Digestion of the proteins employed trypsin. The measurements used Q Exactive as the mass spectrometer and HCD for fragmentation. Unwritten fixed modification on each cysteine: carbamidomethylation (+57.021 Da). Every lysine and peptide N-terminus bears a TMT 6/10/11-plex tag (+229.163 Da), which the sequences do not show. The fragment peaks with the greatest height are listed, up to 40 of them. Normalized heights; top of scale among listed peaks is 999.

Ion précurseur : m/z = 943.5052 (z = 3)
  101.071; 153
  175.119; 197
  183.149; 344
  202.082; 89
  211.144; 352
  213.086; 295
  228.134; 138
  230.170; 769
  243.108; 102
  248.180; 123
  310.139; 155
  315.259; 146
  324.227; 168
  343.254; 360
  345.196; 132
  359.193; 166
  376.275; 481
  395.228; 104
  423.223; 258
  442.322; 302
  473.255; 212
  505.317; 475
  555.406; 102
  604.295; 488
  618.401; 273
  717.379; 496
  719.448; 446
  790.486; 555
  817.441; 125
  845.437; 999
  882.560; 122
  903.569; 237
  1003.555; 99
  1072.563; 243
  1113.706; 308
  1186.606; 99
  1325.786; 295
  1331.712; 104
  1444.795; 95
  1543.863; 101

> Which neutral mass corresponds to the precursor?
Neutral mass = 3 × (m/z − 1.00728) = 2827.494 Da.

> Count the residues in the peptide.
Peptide length = 21 residues.

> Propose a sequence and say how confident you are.
* DQMLQVQNSTEPDPLLATLEK (prob. 99%)

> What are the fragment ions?
376.275: y1; 505.317: y2; 618.401: y3; 719.448: y4; 790.486: y5; 903.569: y6; 1113.706: y8; 1325.786: y10; 345.196: b1; 473.255: b2; 604.295: b3; 717.379: b4; 845.437: b5; 1072.563: b7; 1186.606: b8; 817.441: a5; 183.149: internal PL-CO; 202.082: internal NS; 211.144: internal PL; 213.086: internal PD; 228.134: internal QV; 243.108: internal QN; 310.139: internal PDP; 324.227: internal PLL; 423.223: internal PDPL; 101.071: imm Q; 230.170: intact tag